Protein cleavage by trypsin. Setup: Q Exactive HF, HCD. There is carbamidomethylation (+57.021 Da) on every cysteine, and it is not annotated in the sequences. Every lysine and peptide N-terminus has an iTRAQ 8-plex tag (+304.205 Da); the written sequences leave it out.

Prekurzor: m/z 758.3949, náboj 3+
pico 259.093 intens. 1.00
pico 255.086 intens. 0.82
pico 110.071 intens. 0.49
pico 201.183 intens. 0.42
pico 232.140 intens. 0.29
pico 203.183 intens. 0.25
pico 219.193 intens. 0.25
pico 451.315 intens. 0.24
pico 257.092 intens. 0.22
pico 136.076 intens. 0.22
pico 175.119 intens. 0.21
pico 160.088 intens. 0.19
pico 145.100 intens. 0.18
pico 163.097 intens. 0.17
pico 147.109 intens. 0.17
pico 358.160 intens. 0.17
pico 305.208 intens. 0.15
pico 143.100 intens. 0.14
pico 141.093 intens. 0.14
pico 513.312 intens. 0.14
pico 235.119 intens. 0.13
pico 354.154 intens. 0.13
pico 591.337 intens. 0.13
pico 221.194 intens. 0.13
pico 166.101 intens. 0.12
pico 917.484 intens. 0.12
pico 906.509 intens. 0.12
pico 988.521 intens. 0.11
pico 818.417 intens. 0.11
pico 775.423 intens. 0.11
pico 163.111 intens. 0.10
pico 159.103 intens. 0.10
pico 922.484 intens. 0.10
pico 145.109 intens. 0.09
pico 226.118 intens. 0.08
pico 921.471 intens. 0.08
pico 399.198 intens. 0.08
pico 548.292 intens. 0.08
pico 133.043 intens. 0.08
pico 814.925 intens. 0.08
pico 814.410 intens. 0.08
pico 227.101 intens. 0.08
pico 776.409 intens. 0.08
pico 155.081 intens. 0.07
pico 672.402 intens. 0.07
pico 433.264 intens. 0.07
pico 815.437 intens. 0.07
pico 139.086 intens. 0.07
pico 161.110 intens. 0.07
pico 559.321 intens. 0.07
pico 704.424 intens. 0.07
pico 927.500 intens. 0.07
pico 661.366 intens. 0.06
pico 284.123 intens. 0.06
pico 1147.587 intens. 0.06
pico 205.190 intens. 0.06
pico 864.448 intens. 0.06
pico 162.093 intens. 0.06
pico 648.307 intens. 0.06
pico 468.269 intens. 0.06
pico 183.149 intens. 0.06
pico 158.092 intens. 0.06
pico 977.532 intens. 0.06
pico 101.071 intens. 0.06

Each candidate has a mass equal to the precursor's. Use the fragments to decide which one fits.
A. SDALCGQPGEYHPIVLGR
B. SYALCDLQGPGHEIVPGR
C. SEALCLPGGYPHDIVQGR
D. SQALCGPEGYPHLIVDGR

SQALCGPEGYPHLIVDGR, choice D. Matched b and y ions by option: 2 for A, 2 for B, 2 for C and 10 for D.

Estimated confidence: 0.99
Labelled peaks: 110.071 -> immonium H, 232.140 -> y2, 136.076 -> immonium Y, 175.119 -> y1, 591.337 -> b3, 906.509 -> y8, 921.471 -> b6, 133.043 -> immonium C(cam), 672.402 -> y6, 559.321 -> y5, 704.424 -> b4, 284.123 -> internal GPE, 1147.587 -> b8, 864.448 -> b5, 158.092 -> y1-NH3, 101.071 -> immonium Q